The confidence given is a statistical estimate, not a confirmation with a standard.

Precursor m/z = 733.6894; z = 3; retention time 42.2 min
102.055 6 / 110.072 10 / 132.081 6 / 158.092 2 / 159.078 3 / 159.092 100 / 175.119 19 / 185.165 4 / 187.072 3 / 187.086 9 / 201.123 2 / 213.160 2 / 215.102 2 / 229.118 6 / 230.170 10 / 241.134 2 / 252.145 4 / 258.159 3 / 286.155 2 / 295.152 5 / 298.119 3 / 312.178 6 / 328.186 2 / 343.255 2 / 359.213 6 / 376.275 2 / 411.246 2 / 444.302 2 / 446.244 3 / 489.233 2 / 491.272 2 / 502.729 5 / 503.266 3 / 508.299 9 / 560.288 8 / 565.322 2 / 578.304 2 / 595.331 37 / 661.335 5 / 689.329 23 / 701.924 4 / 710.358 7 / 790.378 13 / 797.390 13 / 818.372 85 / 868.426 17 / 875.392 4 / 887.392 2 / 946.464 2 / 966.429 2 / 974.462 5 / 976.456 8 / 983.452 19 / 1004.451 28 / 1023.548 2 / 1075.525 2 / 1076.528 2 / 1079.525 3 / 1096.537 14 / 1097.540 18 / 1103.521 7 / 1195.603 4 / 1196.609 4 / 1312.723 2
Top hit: [TMT6plex]-ESGGEEWVLDASDSPVHR
Reliability: 99%
PTMs: a TMT 6/10/11-plex tag on the N-terminus | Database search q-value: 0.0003 | Protein match: Unconventional myosin-IXb (Myo9b, Q63358) | Residues whose order the peaks leave open: none
Explained peaks:
102.055 6 <immonium E> / 110.072 10 <immonium H> / 132.081 6 <unknown> / 158.092 2 <y(1)-NH3> / 159.078 3 <internal AS> / 159.092 100 <immonium W> / 175.119 19 <y(1)> / 185.165 4 <internal VL-CO> / 187.072 3 <internal GE> / 187.086 9 <unknown> / 201.123 2 <internal LD-CO> / 213.160 2 <internal VL> / 215.102 2 <unknown> / 229.118 6 <internal LD> / 230.170 10 <cleaved tag> / 241.134 2 <unknown> / 252.145 4 <unknown> / 258.159 3 <internal WV-CO> / 286.155 2 <internal WV> / 295.152 5 <y(2)-NH3> / 298.119 3 <unknown> / 312.178 6 <y(2)> / 328.186 2 <internal VLD> / 343.255 2 <unknown> / 359.213 6 <b(1)> / 376.275 2 <unknown> / 411.246 2 <y(3)> / 444.302 2 <unknown> / 446.244 3 <b(2)> / 489.233 2 <unknown> / 491.272 2 <y(4)-NH3> / 502.729 5 <unknown> / 503.266 3 <b(3)> / 508.299 9 <y(4)> / 560.288 8 <b(4)> / 565.322 2 <unknown> / 578.304 2 <y(5)-NH3> / 595.331 37 <y(5)> / 661.335 5 <a(5)> / 689.329 23 <b(5)> / 701.924 4 <unknown> / 710.358 7 <y(6)> / 790.378 13 <a(6)> / 797.390 13 <y(7)> / 818.372 85 <b(6)> / 868.426 17 <y(8)> / 875.392 4 <unknown> / 887.392 2 <unknown> / 946.464 2 <unknown> / 966.429 2 <y(9)-NH3> / 974.462 5 <unknown> / 976.456 8 <a(7)> / 983.452 19 <y(9)> / 1004.451 28 <b(7)> / 1023.548 2 <unknown> / 1075.525 2 <a(8)> / 1076.528 2 <a(8) 13C> / 1079.525 3 <unknown> / 1096.537 14 <y(10)> / 1097.540 18 <y(10) 13C> / 1103.521 7 <b(8)> / 1195.603 4 <y(11)> / 1196.609 4 <y(11) 13C> / 1312.723 2 <unknown>

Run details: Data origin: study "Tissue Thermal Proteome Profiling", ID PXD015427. Sample organism: Rattus norvegicus. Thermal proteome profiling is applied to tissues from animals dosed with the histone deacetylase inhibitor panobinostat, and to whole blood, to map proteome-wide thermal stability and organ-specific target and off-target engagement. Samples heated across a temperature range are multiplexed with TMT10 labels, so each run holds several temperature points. Protease: trypsin. Instrument: Q Exactive; fragmentation: HCD.